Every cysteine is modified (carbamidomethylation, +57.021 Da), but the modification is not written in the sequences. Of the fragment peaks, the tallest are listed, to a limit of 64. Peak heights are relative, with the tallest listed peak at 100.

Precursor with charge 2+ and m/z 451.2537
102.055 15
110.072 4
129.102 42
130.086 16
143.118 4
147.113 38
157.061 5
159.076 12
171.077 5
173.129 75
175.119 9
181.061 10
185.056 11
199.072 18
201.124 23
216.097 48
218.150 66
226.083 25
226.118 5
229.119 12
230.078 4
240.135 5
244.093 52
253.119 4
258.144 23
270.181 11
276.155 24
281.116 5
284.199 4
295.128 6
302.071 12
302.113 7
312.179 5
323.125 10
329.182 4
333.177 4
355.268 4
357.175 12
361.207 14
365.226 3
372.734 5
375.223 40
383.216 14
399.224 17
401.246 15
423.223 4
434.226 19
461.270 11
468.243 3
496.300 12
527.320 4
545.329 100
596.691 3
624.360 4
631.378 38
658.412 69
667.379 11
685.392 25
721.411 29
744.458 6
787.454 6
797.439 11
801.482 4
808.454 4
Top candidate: NELGIVEK
Est. probability: 99%
Modified residues: none | Elemental formula: C39H68N10O14 | Precursor mass error: +1.3 ppm | Cleavages seen: 6 of 7 | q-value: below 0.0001 | Organism: Liquorilactobacillus hordei
Peak annotations: 545.329 -> y5+, 658.412 -> y6+, 244.093 -> b2+, 216.097 -> a2+, 129.102 -> y1-H2O+, 375.223 -> y3+, 147.113 -> y1+, 226.083 -> b2-H2O+, 276.155 -> y2+, 258.144 -> y2-H2O+, 201.124 -> VE-CO internal, 399.224 -> GIVE internal, 130.086 -> y1-NH3+, 102.055 -> E immonium, 229.119 -> VE internal, 357.175 -> b3+, 270.181 -> GIV internal, 787.454 -> y7+, 527.320 -> y5-H2O+, 329.182 -> a3+, 284.199 -> LGI internal

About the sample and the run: Sample conditions: organism: Liquorilactobacillus hordei; strain: TMW 1.1822; material: whole culture cells; treatment: none (single culture); time: 10 hour; medium: water kefir medium. The proteins underwent trypsin digestion. Data were collected with HCD fragmentation on Q Exactive HF.